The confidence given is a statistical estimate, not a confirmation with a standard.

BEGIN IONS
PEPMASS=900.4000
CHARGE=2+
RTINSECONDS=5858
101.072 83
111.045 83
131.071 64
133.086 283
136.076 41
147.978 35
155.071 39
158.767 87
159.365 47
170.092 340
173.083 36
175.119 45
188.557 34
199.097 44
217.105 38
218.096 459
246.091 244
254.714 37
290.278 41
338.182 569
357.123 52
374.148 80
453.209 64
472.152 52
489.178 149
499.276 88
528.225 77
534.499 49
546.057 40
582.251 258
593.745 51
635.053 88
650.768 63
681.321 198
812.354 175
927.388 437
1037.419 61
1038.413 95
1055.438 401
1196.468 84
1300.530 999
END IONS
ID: (ac)-SELKNMQDMVEDYR
P(correct): 95%
Molecular formula: C74H118N20O28S2; Monoisotopic mass: 1798.7866 Da; Error: -0.6 ppm; Share of listed intensity explained: 72%; Bond coverage: 10 of 13; Protein: Keratin, type II cytoskeletal 1 (KRT1, P04264)
Peak assignments: 101.072 = imm Q, 136.076 = imm Y, 175.119 = y1+, 218.096 = int NM-CO, 246.091 = int NM, 338.182 = y2+, 374.148 = int NMQ, 453.209 = y3+, 489.178 = int NMQD, 528.225 = y8++, 582.251 = y4+, 593.745 = y9++, 650.768 = y10++, 681.321 = y5+, 812.354 = y6+, 927.388 = y7+, 1038.413 = y8-NH3+, 1055.438 = y8+, 1300.530 = y10+

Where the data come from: In terms of species, the sample is from Homo sapiens. The method of fragmentation was HCD.